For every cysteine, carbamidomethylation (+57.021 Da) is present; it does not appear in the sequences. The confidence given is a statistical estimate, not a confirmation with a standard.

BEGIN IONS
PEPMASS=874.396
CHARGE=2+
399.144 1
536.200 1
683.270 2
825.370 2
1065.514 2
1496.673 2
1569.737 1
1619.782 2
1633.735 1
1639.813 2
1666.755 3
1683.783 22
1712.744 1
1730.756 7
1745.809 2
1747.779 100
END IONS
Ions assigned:
| m/z | ion |
|---|---|
| 399.144 | b3 |
| 536.200 | b4 |
| 683.270 | b5 |
| 1065.514 | y10 |
| 1496.673 | y13 |
| 1569.737 | y14-CH4SO |
| 1633.735 | y14 |
| 1747.779 | prec |
Ranking:
1) NHM(+15.99)HFGAITCAM(+15.99)GIR	90%
PTMs: oxidation on M3 and oxidation on M12 | Explained intensity: 73% | Bond coverage: 5 of 14 | Measured neutral mass: 1746.777 Da | Order not fixed by the main ion series: G6-R15

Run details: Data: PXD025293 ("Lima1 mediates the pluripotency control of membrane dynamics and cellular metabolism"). organism=Mus musculus. Conditions of this sample: treatment: proximity-dependent biotinylation of Lima1 interactors; extract: anti-biotin antibody enrichment of biotinylated peptides. Peptides were produced with trypsin as the protease. Data acquired on timsTOF Pro. The software merged each recognised isotope cluster into one peak at charge 1.